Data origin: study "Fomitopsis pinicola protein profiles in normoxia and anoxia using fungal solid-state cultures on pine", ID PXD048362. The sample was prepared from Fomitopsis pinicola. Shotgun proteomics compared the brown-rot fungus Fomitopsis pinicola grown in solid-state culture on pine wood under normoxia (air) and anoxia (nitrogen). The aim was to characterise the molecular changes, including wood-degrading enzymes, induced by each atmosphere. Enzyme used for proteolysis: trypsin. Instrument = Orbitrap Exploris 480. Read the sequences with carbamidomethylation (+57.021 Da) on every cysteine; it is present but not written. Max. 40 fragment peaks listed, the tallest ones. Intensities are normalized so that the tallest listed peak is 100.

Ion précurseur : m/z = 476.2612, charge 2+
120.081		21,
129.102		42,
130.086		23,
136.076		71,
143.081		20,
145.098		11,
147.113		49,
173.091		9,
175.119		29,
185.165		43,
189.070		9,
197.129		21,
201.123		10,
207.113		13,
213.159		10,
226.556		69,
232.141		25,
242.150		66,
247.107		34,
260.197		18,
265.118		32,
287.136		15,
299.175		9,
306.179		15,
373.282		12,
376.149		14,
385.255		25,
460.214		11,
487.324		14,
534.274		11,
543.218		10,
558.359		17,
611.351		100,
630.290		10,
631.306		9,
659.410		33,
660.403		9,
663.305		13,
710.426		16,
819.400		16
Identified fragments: 147.113: y1; 260.197: y2; 373.282: y3; 487.324: y4; 558.359: y5; 659.410: y6; 129.102: y1-18; 130.086: y1-17; 376.149: b3-18; 265.118: a2; 287.136: internal TAN; 136.076: immonium Y
Putative peptide: EYTANLLK (confidence 99%)
PTMs: none | Precursor mass error: +0.6 ppm | Precursor neutral mass: 950.508 Da